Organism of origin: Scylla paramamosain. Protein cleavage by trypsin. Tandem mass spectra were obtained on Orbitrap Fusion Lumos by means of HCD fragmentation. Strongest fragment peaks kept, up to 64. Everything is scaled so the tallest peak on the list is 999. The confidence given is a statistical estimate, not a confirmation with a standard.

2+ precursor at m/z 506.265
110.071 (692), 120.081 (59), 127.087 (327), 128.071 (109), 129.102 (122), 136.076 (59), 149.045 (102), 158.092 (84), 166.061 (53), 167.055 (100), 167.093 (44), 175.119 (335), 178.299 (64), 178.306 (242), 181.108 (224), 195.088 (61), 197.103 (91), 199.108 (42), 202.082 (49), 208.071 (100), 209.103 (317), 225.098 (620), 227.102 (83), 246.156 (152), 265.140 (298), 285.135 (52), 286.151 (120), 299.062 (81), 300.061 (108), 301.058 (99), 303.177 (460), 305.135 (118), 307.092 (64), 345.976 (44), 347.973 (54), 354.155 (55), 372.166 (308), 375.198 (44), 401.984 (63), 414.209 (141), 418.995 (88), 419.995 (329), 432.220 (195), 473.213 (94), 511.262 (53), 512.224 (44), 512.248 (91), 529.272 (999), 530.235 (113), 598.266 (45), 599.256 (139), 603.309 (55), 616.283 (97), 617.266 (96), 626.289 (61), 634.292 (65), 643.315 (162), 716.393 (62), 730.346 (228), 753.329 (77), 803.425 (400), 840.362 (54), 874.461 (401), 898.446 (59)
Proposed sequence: HASLVEEAR (prob. 0.99)
Share of listed intensity explained: 27%; Precursor neutral mass: 1010.515 Da; Order taken from the database: V5-E6
Fragment assignments:
110.071	immonium H
158.092	y1-NH3
175.119	y1
181.108	a2
209.103	b2
246.156	y2
375.198	y3
603.309	y5
716.393	y6
803.425	y7
874.461	y8